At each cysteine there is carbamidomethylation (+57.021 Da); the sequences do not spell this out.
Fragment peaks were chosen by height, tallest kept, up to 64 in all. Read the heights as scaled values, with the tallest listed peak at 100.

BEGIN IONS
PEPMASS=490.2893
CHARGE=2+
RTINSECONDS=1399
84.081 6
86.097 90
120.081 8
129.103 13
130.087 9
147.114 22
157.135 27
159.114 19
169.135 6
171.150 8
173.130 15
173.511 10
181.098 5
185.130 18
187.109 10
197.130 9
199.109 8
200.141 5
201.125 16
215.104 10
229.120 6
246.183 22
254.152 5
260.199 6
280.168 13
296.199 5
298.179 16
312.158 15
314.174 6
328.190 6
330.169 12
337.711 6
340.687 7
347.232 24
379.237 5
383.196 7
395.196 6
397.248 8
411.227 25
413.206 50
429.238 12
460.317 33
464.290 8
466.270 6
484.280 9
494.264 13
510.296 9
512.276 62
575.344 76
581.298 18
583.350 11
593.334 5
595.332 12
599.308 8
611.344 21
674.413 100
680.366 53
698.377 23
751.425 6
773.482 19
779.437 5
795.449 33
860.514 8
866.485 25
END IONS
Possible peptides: {"IASLMGFIK": 0.99}
Modifications: none; Matched intensity: 25%; Bond coverage: 6 of 8; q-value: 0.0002; Neutral mass: 978.564 Da; Stretches of unproven order: S3-L4, G6-F7
Fragment matches:
- y1, 147.114
- y2, 260.199
- y4, 464.290
- y5, 595.332
- y7, 795.449
- y8, 866.485
- b2, 185.130
- y1-18, 129.103
- y1-17, 130.087
- b3-18, 254.152
- a2, 157.135
- immonium K-17, 84.081
- immonium L/I, 86.097
- immonium F, 120.081

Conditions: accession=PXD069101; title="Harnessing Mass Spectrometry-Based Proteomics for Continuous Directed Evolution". In terms of species, the sample is from Saccharomyces cerevisiae. Sample conditions: method: nano C18 LC, Orbitrap Fusion DDA, label-free. The proteins were cleaved with trypsin. Fragmentation technique: HCD.